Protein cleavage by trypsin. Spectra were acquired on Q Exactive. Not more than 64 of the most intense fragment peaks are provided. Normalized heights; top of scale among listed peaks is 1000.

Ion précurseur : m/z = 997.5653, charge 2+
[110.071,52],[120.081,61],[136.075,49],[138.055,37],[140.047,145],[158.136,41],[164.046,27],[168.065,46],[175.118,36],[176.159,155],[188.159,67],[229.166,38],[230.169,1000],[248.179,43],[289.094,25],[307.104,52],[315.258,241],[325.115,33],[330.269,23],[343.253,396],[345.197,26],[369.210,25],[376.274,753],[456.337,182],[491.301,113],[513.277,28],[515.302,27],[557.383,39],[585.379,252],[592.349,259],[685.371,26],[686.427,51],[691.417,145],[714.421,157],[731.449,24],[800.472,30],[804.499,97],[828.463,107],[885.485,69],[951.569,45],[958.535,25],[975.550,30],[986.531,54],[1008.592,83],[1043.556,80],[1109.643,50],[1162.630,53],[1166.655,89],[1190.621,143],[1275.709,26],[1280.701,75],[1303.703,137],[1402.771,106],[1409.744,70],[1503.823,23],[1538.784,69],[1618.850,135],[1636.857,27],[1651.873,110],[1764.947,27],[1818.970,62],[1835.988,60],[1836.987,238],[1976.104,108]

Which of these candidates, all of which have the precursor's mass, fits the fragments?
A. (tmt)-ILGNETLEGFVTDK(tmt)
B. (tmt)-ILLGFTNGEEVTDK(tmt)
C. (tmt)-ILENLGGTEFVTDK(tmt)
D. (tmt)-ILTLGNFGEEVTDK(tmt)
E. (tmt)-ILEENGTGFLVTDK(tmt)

E, which is (tmt)-ILEENGTGFLVTDK(tmt). Totals of matched b and y ions: 12 for A, 12 for B, 14 for C, 13 for D and 26 for E.

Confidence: 99%
Annotation: F immonium = 120.081, cleaved tag = 230.169, a1 = 315.258, b1 = 343.253, y1 = 376.274, b2 = 456.337, y2 = 491.301, a3 = 557.383, b3 = 585.379, y3 = 592.349, a4 = 686.427, y4 = 691.417, b4 = 714.421, a5 = 800.472, y5 = 804.499, b5 = 828.463, b6 = 885.485, y6 = 951.569, a7 = 958.535, b7 = 986.531, y7 = 1008.592, b8 = 1043.556, y8 = 1109.643, a9 = 1162.630, y9 = 1166.655, b9 = 1190.621, a10 = 1275.709, y10 = 1280.701, b10 = 1303.703, b11 = 1402.771, y11 = 1409.744, b12 = 1503.823, y12 = 1538.784, b13 = 1618.850, y13 = 1651.873